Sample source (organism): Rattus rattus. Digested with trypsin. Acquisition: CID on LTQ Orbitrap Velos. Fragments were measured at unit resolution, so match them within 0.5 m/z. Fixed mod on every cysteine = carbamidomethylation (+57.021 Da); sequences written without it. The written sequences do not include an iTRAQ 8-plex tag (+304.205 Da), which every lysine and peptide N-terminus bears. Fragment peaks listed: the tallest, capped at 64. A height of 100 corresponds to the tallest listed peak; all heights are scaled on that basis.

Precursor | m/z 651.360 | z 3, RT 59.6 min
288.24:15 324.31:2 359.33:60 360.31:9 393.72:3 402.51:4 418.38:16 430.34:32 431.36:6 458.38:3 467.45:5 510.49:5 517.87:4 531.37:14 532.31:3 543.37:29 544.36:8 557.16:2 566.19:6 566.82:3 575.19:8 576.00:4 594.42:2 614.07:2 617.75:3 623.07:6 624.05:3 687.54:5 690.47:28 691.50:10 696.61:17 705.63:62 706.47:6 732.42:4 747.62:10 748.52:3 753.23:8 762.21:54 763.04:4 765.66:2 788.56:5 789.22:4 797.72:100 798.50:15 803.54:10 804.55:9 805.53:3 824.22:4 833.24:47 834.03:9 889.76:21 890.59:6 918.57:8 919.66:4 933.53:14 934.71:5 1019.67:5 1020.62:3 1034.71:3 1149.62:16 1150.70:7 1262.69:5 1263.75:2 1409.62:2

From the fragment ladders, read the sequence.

With a charge of 3+, the precursor at m/z 651.360 amounts to 1951.058 Da as a neutral molecule.

Start at 19.018 (water plus a proton) and follow the y series from the C-terminus:
y2 288.24: +269.22 = a gap, perhaps L/I + R
y3 359.33: +71.09 = A
y4 430.34: +71.01 = A
y5 543.37: +113.03 = L/I
y6 690.47: +147.10 = a gap consistent with F, or M(+15.99)
y7 803.54: +113.07 = L/I
y8 918.57: +115.03 = D
y9 1019.67: +101.10 = T
From the final y ion to the full peptide (MH+): 932.40 = a gap of unknown composition

b series, reading in from the N-terminus, initial value a proton (1.007):
b1 418.38: +417.37 = L/I with the terminal +304.21
b2 531.37: +112.99 = L/I
b4 747.62: +216.25 = a gap, perhaps D + T, or E + S
b? 933.53: +185.91 = a gap, perhaps W, or A + D, or E + G, or S + V
b? 1034.71: +101.18 = T
b? 1149.62: +114.91 = D
b? 1262.69: +113.07 = L/I

Partial sequence: LL{216.25}{185.91}TDL{147.10}LAA{269.22}. Leu and Ile weigh the same, so both are written L.

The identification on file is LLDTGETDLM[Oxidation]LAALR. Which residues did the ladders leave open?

- DT: calculated 216.075, observed 216.25
- GE: calculated 186.064, observed 185.91
- M[Oxidation]: calculated 147.035, observed 147.10
- LR: calculated 269.185, observed 269.22
The whole peptide comes to 1951.060 Da, against 1951.058 measured.

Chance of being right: 0.99
Peak annotations: 288.24 (y2), 359.33 (y3), 360.31 (y3 M+1), 402.51 (y7²⁺), 418.38 (b1), 430.34 (y4), 431.36 (y4 M+1), 510.49 (y9²⁺), 517.87 (b7²⁺), 531.37 (b2), 532.31 (b2 M+1), 543.37 (y5), 544.36 (y5 M+1), 575.19 (y10²⁺ or b8²⁺), 594.42 (y11-H2O²⁺), 623.07 (b9-H2O²⁺), 690.47 (y6), 691.50 (y6 M+1), 696.61 (b10-H2O²⁺), 705.63 (b10²⁺), 747.62 (b4), 748.52 (b4 M+1), 762.21 (b11²⁺), 788.56 (b12-H2O²⁺), 797.72 (b12²⁺), 803.54 (y7), 833.24 (b13²⁺), 889.76 (b14²⁺), 918.57 (y8), 919.66 (y8 M+1), 933.53 (b6), 934.71 (b6 M+1), 1019.67 (y9), 1020.62 (y9 M+1), 1034.71 (b7), 1149.62 (b8), 1150.70 (b8 M+1), 1262.69 (b9), 1263.75 (b9 M+1)